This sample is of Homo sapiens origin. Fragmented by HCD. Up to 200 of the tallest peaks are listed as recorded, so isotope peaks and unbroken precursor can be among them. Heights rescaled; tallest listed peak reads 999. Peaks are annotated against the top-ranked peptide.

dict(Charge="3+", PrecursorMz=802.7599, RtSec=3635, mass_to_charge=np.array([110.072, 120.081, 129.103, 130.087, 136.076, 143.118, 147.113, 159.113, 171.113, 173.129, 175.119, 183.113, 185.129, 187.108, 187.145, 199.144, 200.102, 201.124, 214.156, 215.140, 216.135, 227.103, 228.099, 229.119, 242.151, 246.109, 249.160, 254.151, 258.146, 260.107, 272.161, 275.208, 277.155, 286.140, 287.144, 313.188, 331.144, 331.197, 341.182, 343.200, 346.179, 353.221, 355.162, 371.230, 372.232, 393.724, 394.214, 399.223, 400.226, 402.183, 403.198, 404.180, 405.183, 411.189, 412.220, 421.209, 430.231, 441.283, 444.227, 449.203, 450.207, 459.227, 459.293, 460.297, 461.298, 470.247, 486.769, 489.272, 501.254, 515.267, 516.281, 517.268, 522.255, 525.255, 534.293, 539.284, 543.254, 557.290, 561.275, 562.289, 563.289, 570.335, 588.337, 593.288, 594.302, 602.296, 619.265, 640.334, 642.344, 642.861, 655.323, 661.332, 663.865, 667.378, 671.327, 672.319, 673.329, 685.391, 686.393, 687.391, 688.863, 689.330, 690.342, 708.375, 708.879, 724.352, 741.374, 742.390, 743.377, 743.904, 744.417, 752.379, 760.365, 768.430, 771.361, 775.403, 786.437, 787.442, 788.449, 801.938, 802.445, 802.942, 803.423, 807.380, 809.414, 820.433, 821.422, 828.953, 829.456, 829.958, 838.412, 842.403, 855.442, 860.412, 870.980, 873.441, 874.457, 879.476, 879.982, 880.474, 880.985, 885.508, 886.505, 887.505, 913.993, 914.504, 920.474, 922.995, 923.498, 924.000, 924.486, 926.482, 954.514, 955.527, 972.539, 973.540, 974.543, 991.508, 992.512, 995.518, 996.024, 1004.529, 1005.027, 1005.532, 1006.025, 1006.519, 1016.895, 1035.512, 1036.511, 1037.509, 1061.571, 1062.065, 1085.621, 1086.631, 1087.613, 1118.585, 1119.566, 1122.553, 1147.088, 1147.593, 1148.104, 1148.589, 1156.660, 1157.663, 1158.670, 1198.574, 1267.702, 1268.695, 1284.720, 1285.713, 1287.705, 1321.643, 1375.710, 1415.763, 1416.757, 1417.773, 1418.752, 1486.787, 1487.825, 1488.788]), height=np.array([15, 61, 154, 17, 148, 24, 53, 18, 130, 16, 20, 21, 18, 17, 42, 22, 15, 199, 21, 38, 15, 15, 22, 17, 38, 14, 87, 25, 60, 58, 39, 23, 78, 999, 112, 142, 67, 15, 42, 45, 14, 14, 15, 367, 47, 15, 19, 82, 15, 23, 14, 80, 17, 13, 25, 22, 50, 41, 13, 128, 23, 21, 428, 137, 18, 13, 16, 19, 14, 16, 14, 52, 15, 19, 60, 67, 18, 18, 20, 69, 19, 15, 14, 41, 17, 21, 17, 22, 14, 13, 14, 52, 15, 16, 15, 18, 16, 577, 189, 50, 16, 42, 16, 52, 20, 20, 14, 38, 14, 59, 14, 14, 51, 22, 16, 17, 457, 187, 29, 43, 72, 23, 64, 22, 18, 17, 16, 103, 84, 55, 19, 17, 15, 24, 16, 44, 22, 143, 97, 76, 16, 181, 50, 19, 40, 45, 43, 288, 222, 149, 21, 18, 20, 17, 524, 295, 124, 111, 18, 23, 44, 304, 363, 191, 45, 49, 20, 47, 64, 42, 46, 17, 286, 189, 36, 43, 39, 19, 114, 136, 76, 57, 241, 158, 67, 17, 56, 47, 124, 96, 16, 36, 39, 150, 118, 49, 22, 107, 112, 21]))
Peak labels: y1-H2O 129.103; y1-NH3 130.087; immonium Y 136.076; a2 143.118; y1 147.113; internal-SV-CO 159.113; b2 171.113; internal-LS-CO 173.129; internal-LS-H2O 183.113; internal-LA 185.129; internal-SV 187.108; internal-QA 200.102; internal-LS 201.124; internal-SK 216.135; internal-PE 227.103; internal-STG-H2O 228.099; internal-DI 229.119; internal-GLA 242.151; internal-STG 246.109; internal-IY-CO 249.160; internal-TGL-H2O 254.151; a3 258.146; internal-MQ 260.107; internal-TGL 272.161; y2 275.208; internal-IY 277.155; b3 286.140; b3 isotope 287.144; internal-QAL 313.188; internal-AMQ 331.144; y6++ 343.200; a4 371.230; a4 isotope 372.232; y7++ 393.724; b4 399.223; b4 isotope 400.226; internal-AMQA 402.183; internal-PEPS 411.189; y4-H2O 441.283; internal-LAMQ 444.227; internal-GDIY 449.203; internal-GDIY isotope 450.207; y4 459.293; y4 isotope 460.297; y4 2nd isotope 461.298; y9++ 486.769; a5 534.293; internal-PEPSK 539.284; b5 562.289; b5 isotope 563.289; y5 588.337; y12++ 642.861; y6-H2O 667.378; y6 685.391; y6 isotope 686.393; y6 2nd isotope 687.391; y13++ 708.375; y13++ isotope 708.879; y14++ 743.904; y7-H2O 768.430; y7 786.437; y7 isotope 787.442; y7 2nd isotope 788.449; b8 807.380; y16-NH3++ 820.433; y16++ 828.953; y16++ isotope 829.456; y16++ 2nd isotope 829.958; y17++ 879.476; y17++ isotope 879.982; y8 885.508; y8 isotope 886.505; y8 2nd isotope 887.505; y18-H2O++ 913.993; b9 920.474; y18++ 922.995; y18++ isotope 923.498; y18++ 2nd isotope 924.000; y9 972.539; y9 isotope 973.540; y9 2nd isotope 974.543; b10 991.508; b10 isotope 992.512; y19-H2O++ 995.518; y19-NH3++ 996.024; y19++ 1004.529; y19++ isotope 1005.027; y19++ 2nd isotope 1005.532; y19++ 3rd isotope 1006.025; y10 1085.621; y10 isotope 1086.631; y21++ 1118.585; b11 1122.553; y22++ 1147.088; y22++ isotope 1147.593; y22++ 2nd isotope 1148.104; y11 1156.660; y11 isotope 1157.663; y11 2nd isotope 1158.670; y12-NH3 1267.702; y12-NH3 isotope 1268.695; y12 1284.720; y12 isotope 1285.713; b13 1321.643; y13 1415.763; y13 isotope 1416.757; y13 2nd isotope 1417.773; y14 1486.787
Top hit: IGDIYSTGLAMQALSVTPEPSKK (confidence 0.99)
Formula: C106H176N26O35S; Matched intensity: 82%; Bond coverage: 21 of 22; From protein: Cobalamin binding intrinsic factor (CBLIF, P27352); Location: 220-242; Stretches of unproven order: P20-S21